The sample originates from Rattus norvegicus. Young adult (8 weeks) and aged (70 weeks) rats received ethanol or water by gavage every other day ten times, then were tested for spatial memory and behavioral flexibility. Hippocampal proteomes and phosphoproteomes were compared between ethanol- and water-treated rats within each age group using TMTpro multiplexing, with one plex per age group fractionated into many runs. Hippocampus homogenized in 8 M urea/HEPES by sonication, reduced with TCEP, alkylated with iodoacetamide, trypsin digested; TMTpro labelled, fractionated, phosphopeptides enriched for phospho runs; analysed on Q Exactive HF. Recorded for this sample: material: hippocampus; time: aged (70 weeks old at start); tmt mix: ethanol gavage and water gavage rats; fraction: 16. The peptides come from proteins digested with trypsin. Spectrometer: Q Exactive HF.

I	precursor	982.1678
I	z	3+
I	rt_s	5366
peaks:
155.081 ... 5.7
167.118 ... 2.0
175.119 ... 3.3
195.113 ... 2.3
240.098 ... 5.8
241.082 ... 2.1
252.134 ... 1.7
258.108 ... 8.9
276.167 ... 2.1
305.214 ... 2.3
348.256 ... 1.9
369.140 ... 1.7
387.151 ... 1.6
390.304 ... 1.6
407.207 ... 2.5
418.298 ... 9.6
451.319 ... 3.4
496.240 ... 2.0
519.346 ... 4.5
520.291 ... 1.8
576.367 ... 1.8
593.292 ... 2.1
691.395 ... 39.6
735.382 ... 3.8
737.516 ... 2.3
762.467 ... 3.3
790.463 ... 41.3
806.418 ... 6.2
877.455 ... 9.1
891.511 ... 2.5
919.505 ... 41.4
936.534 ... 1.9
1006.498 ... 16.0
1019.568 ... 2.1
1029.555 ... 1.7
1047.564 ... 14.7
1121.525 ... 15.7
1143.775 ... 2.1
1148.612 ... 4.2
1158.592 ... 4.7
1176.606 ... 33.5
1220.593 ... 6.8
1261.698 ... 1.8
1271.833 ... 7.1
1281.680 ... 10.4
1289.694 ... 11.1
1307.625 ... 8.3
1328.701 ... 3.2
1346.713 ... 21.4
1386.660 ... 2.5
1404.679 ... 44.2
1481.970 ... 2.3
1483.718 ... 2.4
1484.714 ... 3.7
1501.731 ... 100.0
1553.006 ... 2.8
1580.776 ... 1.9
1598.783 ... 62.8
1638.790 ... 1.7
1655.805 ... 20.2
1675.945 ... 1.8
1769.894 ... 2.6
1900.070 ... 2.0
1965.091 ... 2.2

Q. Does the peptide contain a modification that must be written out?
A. Yes. On the peptide: a TMTpro tag on the N-terminus.

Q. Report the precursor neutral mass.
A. 2943.482 Da, calculated as (m/z − 1.00728) × 3.

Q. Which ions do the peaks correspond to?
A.
* 155.081 = internal GP
* 167.118 = internal PP-CO
* 175.119 = y1+
* 195.113 = internal PP
* 240.098 = internal EQ-H2O
* 252.134 = y4-NH3++
* 258.108 = internal EQ
* 276.167 = y2+
* 305.214 = tag ion
* 369.140 = internal EQE-H2O
* 387.151 = internal EQE
* 390.304 = a1+
* 407.207 = y3+
* 418.298 = b1+
* 496.240 = internal PPSVD
* 519.346 = b2+
* 520.291 = y4+
* 576.367 = b3+
* 593.292 = internal PPPSVD
* 691.395 = b4+
* 735.382 = y6+
* 762.467 = a5+
* 790.463 = b5+
* 806.418 = y7+
* 877.455 = y8+
* 891.511 = a6+
* 919.505 = b6+
* 1006.498 = y9+
* 1019.568 = a7+
* 1029.555 = b7-H2O+
* 1047.564 = b7+
* 1121.525 = y10+
* 1148.612 = a8+
* 1158.592 = b8-H2O+
* 1176.606 = b8+
* 1220.593 = y11+
* 1261.698 = a9+
* 1289.694 = b9+
* 1307.625 = y12+
* 1328.701 = b10-H2O+
* 1346.713 = b10+
* 1386.660 = y13-H2O+
* 1404.679 = y13+
* 1483.718 = y14-H2O+
* 1484.714 = y14-NH3+
* 1501.731 = y14+
* 1580.776 = y15-H2O+
* 1598.783 = y15+
* 1638.790 = y16-NH3+
* 1655.805 = y16+

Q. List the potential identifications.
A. (tmtpro)-LTGDVEQELGPPPSVDEAANTLMTR (secure)